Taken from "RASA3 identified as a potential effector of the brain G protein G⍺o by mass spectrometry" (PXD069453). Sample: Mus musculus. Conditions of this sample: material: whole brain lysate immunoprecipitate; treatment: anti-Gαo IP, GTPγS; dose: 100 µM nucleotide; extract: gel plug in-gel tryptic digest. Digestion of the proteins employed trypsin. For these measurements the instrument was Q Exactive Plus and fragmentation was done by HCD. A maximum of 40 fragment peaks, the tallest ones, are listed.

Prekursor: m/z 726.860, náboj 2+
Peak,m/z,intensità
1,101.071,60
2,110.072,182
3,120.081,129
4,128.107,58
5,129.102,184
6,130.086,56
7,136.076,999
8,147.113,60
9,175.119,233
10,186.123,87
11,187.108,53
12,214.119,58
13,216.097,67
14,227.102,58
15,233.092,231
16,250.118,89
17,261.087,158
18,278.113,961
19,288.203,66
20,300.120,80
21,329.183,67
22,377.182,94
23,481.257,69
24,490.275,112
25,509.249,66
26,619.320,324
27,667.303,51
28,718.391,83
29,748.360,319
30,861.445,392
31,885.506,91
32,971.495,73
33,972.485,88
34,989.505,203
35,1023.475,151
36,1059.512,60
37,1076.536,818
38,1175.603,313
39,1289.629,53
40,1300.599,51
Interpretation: YNVSQLEEW(ox)LR (0.90)
Mods: oxidation on W9 | Chemical formula: C65H97N17O21 | Monoisotopic mass: 1451.7045 Da | Cleavages seen: 9 of 10 | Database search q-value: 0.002 | From protein: Unconventional myosin-Va (Myo5a, Q99104) | Protein positions: 1719-1729 | Species: Mus musculus | Observed mass: 1451.705 Da
Explained peaks: imm Q at 101.071; imm Y at 136.076; y1 at 175.119; internal-NV-CO at 186.123; internal-VS at 187.108; internal-NV at 214.119; internal-SQ at 216.097; a2 at 250.118; b2-NH3 at 261.087; b2 at 278.113; y2 at 288.203; internal-SQL at 329.183; b3 at 377.182; y3 at 490.275; y4 at 619.320; y5 at 748.360; y6 at 861.445; y7-H2O at 971.495; y7-NH3 at 972.485; y7 at 989.505; y8-NH3 at 1059.512; y8 at 1076.536; y9 at 1175.603